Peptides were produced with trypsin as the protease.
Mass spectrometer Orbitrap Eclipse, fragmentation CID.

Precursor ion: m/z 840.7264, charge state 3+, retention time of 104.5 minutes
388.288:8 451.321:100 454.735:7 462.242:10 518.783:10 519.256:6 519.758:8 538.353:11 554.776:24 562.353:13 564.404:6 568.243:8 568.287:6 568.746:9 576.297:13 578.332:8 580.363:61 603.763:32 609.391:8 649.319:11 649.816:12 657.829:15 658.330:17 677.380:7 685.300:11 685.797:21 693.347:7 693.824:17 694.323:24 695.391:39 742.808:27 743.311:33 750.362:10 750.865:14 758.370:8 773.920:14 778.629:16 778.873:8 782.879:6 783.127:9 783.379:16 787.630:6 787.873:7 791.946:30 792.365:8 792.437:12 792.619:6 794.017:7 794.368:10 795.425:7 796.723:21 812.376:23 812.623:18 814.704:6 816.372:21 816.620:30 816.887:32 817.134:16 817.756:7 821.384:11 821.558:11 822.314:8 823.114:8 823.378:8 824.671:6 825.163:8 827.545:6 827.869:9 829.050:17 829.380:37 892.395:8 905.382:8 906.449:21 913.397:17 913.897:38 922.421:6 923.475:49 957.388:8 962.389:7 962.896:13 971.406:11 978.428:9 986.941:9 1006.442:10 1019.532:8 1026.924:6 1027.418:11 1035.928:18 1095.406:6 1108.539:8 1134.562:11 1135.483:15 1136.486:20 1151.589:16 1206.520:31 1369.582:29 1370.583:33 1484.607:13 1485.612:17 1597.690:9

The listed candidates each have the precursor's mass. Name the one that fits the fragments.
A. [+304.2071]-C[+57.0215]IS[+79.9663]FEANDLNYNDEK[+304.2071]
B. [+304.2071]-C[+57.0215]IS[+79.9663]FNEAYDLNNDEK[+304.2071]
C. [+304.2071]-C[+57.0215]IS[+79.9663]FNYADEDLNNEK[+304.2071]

Option B. Count of matched b and y ions: 8 for A, 18 for B and 7 for C.

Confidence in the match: almost certain, 99%
Peak annotations: y1 (451.321), y2 (580.363), y3 (695.391), y5 (923.475), y5++ (462.242), y6++ (518.783), y7 (1151.589), y7++ (576.297), y8++ (657.829), y9++ (693.347), b2 (578.332), b4 (892.395), b5 (1006.442), b6 (1135.483), b7 (1206.520), b8 (1369.582), b9 (1484.607), b10 (1597.690), y2-H2O (562.353), y3-H2O (677.380), y5-NH3 (906.449), y6-NH3 (1019.532), y7-NH3 (1134.562), y8-NH3++ (649.319), b7-H3PO4 (1108.539), y8-NH3++ M+1 (649.816), y8++ M+1 (658.330), b6 M+1 (1136.486), b8 M+1 (1370.583), b9 M+1 (1485.612)